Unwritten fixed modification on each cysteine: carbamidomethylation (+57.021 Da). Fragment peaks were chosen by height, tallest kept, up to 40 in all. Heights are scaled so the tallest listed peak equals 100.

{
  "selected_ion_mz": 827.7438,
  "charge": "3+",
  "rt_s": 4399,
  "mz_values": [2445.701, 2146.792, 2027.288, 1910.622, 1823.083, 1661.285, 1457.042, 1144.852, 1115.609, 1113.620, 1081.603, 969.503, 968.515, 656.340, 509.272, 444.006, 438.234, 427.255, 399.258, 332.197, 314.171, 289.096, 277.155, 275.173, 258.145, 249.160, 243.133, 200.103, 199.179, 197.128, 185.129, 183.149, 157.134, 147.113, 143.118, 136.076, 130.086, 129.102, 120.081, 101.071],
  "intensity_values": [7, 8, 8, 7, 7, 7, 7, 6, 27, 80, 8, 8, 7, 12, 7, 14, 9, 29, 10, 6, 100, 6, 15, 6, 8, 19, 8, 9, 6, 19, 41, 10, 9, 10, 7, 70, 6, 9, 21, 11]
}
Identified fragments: 147.11 = y1 +K, 275.17 = y2 +Q, 438.23 = y3 +Y, 509.27 = y4 +A, 656.34 = y5 +F, 968.52 = y9, 1081.60 = y10 +L, 277.16 = b2 +IY, 129.10 = y1-H2O, 130.09 = y1-NH3, 258.15 = y2-NH3, 249.16 = a2, 200.10 = internal-GAA, 332.20 = internal-ALF, 101.07 = Q immonium, 120.08 = F immonium, 136.08 = Y immonium
Match: IYTSEYCQLNGALGAALFAYQK [very likely, 90%]
Modified residues: only the fixed ones | Chemical formula: C113H169N27O34S | Precursor mass error: +2.0 ppm | Share of listed intensity explained: 35% | Bonds covered: 8 of 21 | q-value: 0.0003 | Precursor neutral mass: 2480.210 Da

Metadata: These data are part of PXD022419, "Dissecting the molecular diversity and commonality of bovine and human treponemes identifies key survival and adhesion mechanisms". Sample details: material: cell pellet. Peptides were generated by digestion with trypsin. MS used: Q Exactive.